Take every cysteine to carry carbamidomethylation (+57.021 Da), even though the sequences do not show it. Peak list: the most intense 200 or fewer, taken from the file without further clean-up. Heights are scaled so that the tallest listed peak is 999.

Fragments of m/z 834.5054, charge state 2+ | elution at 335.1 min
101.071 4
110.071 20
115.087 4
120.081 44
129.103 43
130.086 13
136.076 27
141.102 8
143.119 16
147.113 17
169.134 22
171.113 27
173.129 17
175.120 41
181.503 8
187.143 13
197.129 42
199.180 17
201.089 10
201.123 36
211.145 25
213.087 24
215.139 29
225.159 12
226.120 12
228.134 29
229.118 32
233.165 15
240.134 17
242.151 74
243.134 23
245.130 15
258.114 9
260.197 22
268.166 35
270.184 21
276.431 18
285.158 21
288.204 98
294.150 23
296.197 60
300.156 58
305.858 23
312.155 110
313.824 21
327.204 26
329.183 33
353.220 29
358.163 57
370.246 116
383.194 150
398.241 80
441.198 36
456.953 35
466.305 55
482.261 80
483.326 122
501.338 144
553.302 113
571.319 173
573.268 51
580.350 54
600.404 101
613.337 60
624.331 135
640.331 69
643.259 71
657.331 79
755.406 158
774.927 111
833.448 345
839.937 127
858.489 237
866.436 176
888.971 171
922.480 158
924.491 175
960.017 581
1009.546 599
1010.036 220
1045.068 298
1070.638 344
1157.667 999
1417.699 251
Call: GVLGALSLVEEVQLLK (prob. 99%)
Modified residues: none; Error: +5.6 ppm; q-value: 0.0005; Neutral mass: 1666.996 Da; Order not fixed by the main ion series: G1-L3, L8-V9, Q13-L14
Explained peaks:
- imm. Q, 101.071
- a2, 129.103
- y1-NH3, 130.086
- y1, 147.113
- int(LGA), 242.151
- y2, 260.197
- b3, 270.184
- b4, 327.204
- int(GALS), 329.183
- int(VEE), 358.163
- a5, 370.246
- b5, 398.241
- y4-H2O, 483.326
- y4, 501.338
- b7-H2O, 580.350
- y5, 600.404
- y7, 858.489
- y9, 1070.638
- y10, 1157.667

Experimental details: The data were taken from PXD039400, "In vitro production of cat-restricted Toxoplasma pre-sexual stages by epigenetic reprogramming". The study covers Homo sapiens and Toxoplasma gondii RH. Conditions of this sample: strain: RH AP2XII-1 mAID / AP2XI-2 mAID; material: infected human foreskin fibroblast cells; genotype: AP2XII-1 and AP2XI-2 conditional double knockdown (auxin-inducible degron); treatment: indole-3-acetic acid (AP2 depletion); time: 48 h; medium: DMEM with 10% fetal bovine serum. The proteins underwent trypsin digestion. Measured on Q Exactive HF.